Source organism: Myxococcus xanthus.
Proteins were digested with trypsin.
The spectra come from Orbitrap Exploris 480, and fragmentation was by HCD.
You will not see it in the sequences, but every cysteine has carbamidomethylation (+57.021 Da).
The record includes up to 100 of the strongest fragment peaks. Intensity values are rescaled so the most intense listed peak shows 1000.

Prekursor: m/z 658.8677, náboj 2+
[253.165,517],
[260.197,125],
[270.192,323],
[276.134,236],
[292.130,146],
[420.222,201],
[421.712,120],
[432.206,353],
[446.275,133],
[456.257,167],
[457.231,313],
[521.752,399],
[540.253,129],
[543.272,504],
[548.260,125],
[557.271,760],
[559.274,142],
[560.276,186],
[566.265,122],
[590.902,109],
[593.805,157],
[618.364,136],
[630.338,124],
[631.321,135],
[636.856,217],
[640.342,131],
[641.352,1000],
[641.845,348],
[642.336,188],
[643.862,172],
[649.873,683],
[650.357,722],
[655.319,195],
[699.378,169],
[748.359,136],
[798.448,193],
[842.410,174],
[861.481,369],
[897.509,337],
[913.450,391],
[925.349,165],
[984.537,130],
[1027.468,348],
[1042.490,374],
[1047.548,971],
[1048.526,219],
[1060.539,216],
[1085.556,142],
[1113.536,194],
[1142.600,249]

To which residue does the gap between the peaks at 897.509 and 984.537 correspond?
With a residue mass of 87.032, serine (S) matches the gap of 87.028.

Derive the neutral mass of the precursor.
Taking the proton mass 1.00728 off the m/z and then multiplying by 2 gives 1315.721 Da.

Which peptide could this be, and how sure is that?
LRGESGVVVSTGR - firm

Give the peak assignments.
1047.548: y11
650.357: parent-NH3++
649.873: parent-H2O++
253.165: b2-NH3
861.481: y9
897.509: b9
270.192: b2
1142.600: b12
420.222: y4
798.448: b8
699.378: b7
456.257: b4
593.805: y12-NH3++
618.364: y6
984.537: b10

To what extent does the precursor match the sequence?
Error 0.0 ppm vs. calculated m/z 658.8677.

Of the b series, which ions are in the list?
b2, b4, b7, b8, b9, b10 and b12.

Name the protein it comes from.
Type 1 encapsulin shell protein EncA (encA, Q1D6H4), residues 222 to 234.